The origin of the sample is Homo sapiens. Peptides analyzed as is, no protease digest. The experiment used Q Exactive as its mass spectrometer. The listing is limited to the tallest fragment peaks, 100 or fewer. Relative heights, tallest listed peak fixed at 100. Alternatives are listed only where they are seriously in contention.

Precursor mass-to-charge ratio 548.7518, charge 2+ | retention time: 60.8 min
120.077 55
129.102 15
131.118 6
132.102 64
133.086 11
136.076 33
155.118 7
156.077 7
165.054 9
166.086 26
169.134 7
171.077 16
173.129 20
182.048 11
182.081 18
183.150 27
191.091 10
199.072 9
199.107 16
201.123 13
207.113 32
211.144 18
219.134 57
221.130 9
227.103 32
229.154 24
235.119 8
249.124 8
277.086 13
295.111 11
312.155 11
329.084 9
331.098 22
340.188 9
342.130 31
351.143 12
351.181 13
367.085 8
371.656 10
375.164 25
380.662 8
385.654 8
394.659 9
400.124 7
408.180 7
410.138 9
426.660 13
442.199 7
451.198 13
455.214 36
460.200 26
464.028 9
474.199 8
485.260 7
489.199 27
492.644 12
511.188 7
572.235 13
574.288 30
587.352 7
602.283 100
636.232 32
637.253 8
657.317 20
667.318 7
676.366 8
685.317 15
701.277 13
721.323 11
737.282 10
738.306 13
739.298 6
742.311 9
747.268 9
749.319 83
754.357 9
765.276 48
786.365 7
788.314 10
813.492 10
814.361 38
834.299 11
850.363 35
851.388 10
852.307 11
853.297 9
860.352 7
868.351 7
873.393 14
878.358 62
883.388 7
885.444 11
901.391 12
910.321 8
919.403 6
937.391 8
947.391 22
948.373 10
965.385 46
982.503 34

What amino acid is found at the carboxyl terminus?
Leucine or isoleucine, L/I.

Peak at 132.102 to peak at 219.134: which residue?
The two peaks differ by 87.032; this matches serine (S), residue mass 87.032.

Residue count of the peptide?
9 amino acid residues.

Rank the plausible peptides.
LPEDFM(ox)ESL, probable, 95%

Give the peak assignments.
y1 +L at 132.10 | y2 +S at 219.13 | b2 +LP at 211.14 | b3 +E at 340.19 | b4 +D at 455.21 | b5 +F at 602.28 | b6 +M(ox) at 749.32 | b7 +E at 878.36 | b8 +S at 965.39 | y2-H2O at 201.12 | y6-H2O at 739.30 | y8-CH4SO at 919.40 | b6-CH4SO at 685.32 | b7-CH4SO at 814.36 | b7-H2O at 860.35 | b8-CH4SO at 901.39 | b8-H2O at 947.39 | a2 at 183.15 | a5 at 574.29 | a6 at 721.32 | a7 at 850.36 | int. PED at 342.13 | int. DFM(ox) at 410.14 | int. PEDF at 489.20 | int. FM(ox)ES at 511.19 | int. PEDFM(ox) at 636.23 | int. PEDFM(ox)E at 765.28

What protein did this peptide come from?
Protein-tyrosine kinase 2-beta (PTK2B, Q14289), residues 136 to 144.

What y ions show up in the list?
y1 and y2.

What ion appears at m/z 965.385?
The peak at m/z 965.385 is b8: the first 8 residues (LPEDFMES), charge 1+.

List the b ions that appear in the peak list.
b2, b3, b4, b5, b6, b7 and b8.